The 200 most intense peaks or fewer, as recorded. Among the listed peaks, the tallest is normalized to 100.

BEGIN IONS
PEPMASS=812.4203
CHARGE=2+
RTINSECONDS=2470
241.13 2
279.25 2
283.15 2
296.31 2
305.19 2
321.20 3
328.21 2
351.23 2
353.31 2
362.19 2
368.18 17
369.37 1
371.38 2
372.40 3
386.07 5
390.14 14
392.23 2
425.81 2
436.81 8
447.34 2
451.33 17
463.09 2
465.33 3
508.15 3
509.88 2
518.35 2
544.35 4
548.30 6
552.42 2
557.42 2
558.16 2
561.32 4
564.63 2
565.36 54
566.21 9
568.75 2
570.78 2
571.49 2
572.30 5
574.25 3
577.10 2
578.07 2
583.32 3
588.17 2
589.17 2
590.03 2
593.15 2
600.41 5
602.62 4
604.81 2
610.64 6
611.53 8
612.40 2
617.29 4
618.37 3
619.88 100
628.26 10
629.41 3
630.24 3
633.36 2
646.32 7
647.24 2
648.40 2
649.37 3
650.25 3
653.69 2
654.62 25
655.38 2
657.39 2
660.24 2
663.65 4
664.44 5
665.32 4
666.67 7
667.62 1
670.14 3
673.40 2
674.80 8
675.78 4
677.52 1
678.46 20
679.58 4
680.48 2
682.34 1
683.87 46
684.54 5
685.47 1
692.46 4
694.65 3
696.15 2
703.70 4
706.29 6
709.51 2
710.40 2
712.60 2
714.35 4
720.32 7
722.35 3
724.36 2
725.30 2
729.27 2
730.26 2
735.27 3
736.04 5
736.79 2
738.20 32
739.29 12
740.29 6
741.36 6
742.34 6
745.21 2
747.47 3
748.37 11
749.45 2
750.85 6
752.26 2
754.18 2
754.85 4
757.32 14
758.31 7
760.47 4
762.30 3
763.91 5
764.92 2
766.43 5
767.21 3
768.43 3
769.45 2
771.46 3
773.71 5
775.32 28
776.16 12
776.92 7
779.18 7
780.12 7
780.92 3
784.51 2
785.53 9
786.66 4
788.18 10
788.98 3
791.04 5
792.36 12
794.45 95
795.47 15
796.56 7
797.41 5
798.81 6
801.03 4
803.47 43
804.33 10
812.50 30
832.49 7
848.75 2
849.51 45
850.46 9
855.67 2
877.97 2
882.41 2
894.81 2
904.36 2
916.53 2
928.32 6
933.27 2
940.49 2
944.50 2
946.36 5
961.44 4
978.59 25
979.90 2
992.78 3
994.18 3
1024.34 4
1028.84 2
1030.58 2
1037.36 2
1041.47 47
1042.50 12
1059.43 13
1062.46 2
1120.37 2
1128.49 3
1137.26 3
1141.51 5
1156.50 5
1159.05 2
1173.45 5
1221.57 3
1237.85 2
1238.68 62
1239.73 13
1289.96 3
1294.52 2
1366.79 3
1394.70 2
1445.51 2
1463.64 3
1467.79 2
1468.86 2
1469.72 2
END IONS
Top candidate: EQQPYEGNINK[TMTpro], probability 99%
Monoisotopic mass: 1622.8225 Da | Mass error: +2.2 ppm | Explained intensity: 47% | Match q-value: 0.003 | From protein: Leucine-rich repeat-containing protein 7 (LRRC7, Q96NW7) | Protein positions: 1392-1402 | Species: Homo sapiens | Neutral mass: 1622.826 Da
Labelled peaks: 619.88 -> y(8)^2; 1238.68 -> y(8); 565.36 -> y(2); 1041.47 -> b(9)-H2O; 683.87 -> y(9)^2; 849.51 -> y(5); 803.47 -> precursor-H2O^2; 775.32 -> b(6); 978.59 -> y(6); 678.46 -> y(3); 451.33 -> y(1); 368.18 -> b(3)-H2O; 757.32 -> b(6)-H2O; 1239.73 -> y(8)+i; 1059.43 -> b(9); 776.16 -> b(6)+i; 792.36 -> y(4); 748.37 -> y(10)^2; 628.26 -> b(5)-H2O; 850.46 -> y(5)+i; 566.21 -> y(2)+i; 646.32 -> b(5); 548.30 -> y(2)-NH3; 1156.50 -> b(10)-NH3; 1173.45 -> b(10); 946.36 -> b(8); 386.07 -> b(3); 679.58 -> y(3)+i; 629.41 -> b(5)-H2O+i; 1366.79 -> y(9); 241.13 -> b(2)-NH3; 647.24 -> b(5)+i; 369.37 -> b(3)-H2O+i

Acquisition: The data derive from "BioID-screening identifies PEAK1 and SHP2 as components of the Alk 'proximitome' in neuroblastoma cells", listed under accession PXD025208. Source species: Homo sapiens. Sample conditions: strain: neuroblastoma cell line expressing inducible ALK-BirA*; material: cells; extract: streptavidin pull-down of biotinylated proteins. The proteins underwent trypsin digestion. Peptides were fragmented with CID and the spectra were recorded on Orbitrap Fusion Lumos. The fragment scans are low resolution (about ±0.5 m/z).